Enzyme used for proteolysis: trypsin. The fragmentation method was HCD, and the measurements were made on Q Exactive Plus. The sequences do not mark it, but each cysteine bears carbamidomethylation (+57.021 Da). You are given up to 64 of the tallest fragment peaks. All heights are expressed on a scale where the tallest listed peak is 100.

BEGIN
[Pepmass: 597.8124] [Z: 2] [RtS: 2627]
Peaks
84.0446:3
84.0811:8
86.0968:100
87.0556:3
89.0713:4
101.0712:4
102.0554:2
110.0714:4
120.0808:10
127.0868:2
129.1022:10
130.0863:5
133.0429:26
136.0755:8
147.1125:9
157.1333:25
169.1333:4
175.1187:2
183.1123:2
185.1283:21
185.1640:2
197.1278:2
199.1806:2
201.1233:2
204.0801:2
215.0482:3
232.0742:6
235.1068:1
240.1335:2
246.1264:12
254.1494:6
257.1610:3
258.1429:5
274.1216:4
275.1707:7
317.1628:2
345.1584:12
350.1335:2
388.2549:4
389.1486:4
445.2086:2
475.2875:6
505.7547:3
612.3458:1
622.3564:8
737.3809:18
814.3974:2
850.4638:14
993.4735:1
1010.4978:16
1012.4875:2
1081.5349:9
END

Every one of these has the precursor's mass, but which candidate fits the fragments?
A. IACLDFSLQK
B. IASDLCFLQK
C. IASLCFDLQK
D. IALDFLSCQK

Choice A (IACLDFSLQK). Looking at matched b and y ions, we get 12 for A, 7 for B, 7 for C and 6 for D.

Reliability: 99%
Peak assignments: 84.04 immonium Q-NH3; 84.08 immonium K-NH3; 86.10 immonium L/I; 101.07 immonium Q; 120.08 immonium F; 129.10 y1-H2O; 130.09 y1-NH3; 133.04 immonium C(cam); 147.11 y1; 157.13 a2; 183.11 int. SL-H2O; 185.13 b2; 201.12 int. SL; 204.08 int. AC-CO; 232.07 int. AC; 235.11 int. FS; 246.13 int. CL-CO; 257.16 y2-H2O; 258.14 y2-NH3; 274.12 int. CL; 275.17 y2; 317.16 a3; 345.16 b3; 350.13 int. DFS; 388.25 y3; 389.15 int. CLD; 475.29 y4; 505.75 y8++; 622.36 y5; 737.38 y6; 850.46 y7; 993.47 y8-NH3; 1010.50 y8; 1081.53 y9